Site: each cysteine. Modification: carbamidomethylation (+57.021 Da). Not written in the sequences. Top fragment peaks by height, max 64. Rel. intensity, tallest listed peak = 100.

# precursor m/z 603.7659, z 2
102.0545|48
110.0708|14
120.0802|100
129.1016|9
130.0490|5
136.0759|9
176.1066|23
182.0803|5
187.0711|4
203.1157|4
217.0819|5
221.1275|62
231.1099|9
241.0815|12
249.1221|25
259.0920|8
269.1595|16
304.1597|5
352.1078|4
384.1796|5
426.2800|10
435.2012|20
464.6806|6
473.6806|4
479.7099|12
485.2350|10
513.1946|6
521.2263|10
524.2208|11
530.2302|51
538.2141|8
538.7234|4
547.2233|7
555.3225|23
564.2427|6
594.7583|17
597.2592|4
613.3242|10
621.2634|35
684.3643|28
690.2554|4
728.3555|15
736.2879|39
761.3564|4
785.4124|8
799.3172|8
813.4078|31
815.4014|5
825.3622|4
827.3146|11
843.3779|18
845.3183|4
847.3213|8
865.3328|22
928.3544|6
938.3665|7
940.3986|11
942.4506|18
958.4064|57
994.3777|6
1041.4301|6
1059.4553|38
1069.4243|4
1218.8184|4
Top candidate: FTDDDKTDHL
Confidence: 0.99
Modified residues: none | Molecular formula: C51H75N13O21 | Monoisotopic mass: 1205.5200 Da | Error: -2.3 ppm | Source protein: Rho GDP-dissociation inhibitor 1 (ARHGDIA, P52565) | Protein's organism: Homo sapiens | Order not shown by the fragments: none
Fragment annotation: 110.0708 is Imm-H; 120.0802 is Imm-F; 217.0819 is internal TD; 221.1275 is a2; 231.1099 is b2-H2O; 249.1221 is b2; 269.1595 is y2; 384.1796 is y3; 479.7099 is y8²⁺; 485.2350 is y4; 521.2263 is y9-H2O²⁺; 530.2302 is y9²⁺; 538.2141 is b9²⁺; 594.7583 is parent-H2O²⁺; 613.3242 is y5; 728.3555 is y6; 825.3622 is y7-H2O; 843.3779 is y7; 938.3665 is b8; 940.3986 is y8-H2O; 958.4064 is y8; 1041.4301 is y9-H2O; 1059.4553 is y9

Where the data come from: Organism(s): Homo sapiens. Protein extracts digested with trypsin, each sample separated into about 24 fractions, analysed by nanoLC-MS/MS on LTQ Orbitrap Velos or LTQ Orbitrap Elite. These are HCD spectra.